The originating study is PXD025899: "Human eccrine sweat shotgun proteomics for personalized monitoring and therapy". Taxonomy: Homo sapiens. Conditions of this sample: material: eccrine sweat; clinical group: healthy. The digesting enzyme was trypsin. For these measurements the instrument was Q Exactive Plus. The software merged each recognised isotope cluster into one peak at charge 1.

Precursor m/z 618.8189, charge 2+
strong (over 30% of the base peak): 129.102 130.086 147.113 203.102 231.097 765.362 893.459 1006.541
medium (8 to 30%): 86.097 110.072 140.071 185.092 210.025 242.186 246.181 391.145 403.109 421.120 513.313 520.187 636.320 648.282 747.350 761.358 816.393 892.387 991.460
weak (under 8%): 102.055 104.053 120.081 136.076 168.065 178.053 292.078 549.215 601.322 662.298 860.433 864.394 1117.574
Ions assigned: 147.113 is y1 +K, 246.181 is y2 +V, 636.320 is y5 +C(cam)MV, 765.362 is y6 +E, 893.459 is y7 +K, 1006.541 is y8 +L, 231.097 is b2 +TE, 601.322 is b5 +LKE, 892.387 is b7 +C(cam)M, 991.460 is b8 +V, 129.102 is y1-H2O, 130.086 is y1-NH3, 747.350 is y6-H2O, 1117.574 is y9-H2O, 203.102 is a2, 864.394 is a7, 242.186 is LK internal, 292.078 is C(cam)M internal, 391.145 is C(cam)MV internal, 403.109 is EC(cam)M-H2O internal, 421.120 is EC(cam)M internal, 520.187 is EC(cam)MV internal, 549.215 is KEC(cam)M internal, 86.097 is imm L/I, 102.055 is imm E, 104.053 is imm M
Possible sequences:
#1 TELKEC(cam)MVVK - 99%
Modifications: carbamidomethylation on C6 | Chemical formula: C52H93N13O17S2 | Mass error: -1.7 ppm | Explained intensity: 81% | Bonds covered: 7 of 9 | Protein: Prolactin-inducible protein (PIP, P12273)